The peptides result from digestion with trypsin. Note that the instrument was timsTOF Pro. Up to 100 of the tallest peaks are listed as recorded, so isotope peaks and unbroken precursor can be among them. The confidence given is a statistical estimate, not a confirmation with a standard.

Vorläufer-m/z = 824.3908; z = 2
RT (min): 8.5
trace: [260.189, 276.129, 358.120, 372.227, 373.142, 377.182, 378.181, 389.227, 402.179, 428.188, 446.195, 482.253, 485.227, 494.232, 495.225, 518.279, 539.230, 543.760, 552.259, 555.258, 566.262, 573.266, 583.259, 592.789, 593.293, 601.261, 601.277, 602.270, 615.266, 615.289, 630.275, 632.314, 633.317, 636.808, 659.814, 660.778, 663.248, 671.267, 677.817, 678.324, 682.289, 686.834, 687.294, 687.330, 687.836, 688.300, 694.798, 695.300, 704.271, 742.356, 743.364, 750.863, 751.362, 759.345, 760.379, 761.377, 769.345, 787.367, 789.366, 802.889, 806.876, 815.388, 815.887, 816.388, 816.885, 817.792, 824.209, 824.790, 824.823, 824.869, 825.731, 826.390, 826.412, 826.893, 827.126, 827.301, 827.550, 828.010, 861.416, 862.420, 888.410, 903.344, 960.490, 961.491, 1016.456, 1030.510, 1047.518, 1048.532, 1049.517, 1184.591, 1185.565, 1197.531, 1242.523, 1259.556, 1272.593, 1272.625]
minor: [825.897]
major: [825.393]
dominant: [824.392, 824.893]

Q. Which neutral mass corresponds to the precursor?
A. Using (m/z − 1.00728) × 2, the mass is 1646.767 Da.

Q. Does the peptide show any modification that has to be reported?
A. No, nothing to report.

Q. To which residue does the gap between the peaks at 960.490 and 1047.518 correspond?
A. They sit 87.028 apart, and that matches serine (S) (residue mass 87.032).

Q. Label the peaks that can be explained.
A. 276.129 (b2); 377.182 (b3); 446.195 (b4-H2O); 518.279 (y4); 583.259 (b5-H2O); 592.789 (y10^2+); 593.293 (y10^2+ isotope); 601.277 (b5); 615.289 (y5-NH3); 630.275 (b11^2+); 632.314 (y5); 633.317 (y5 isotope); 671.267 (b6-NH3); 677.817 (y12-H2O^2+); 678.324 (y12-NH3^2+); 686.834 (y12^2+); 687.330 (y12^2+ isotope); 687.836 (y12^2+ 2nd isotope); 688.300 (b6); 694.798 (b12^2+); 695.300 (b12^2+ isotope); 742.356 (b13-H2O^2+); 750.863 (y13^2+); 751.362 (y13^2+ isotope); 760.379 (y6); 769.345 (b7-H2O); 787.367 (b7); 815.388 (precursor-H2O^2+); 815.887 (precursor-NH3^2+); 816.388 (precursor-NH3^2+ isotope); 816.885 (precursor-NH3^2+ 2nd isotope); 824.392 (precursor^2+); 861.416 (y7); 862.420 (y7 isotope); 888.410 (b8); 960.490 (y8); 961.491 (y8 isotope); 1016.456 (b9); 1030.510 (y9-NH3); 1047.518 (y9); 1184.591 (y10); 1242.523 (b11-NH3); 1259.556 (b11)

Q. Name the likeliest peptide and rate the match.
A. FQTSHSVTQNEELK (0.99)

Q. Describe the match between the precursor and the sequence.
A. Computed m/z 824.4023, giving -13.9 ppm error.

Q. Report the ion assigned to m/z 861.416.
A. The peak at m/z 861.416 is y7: the last 7 residues (TQNEELK), charge 1+.

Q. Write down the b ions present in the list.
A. b2, b3, b5, b6, b7, b8, b9, b11 and b12.

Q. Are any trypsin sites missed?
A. There are none.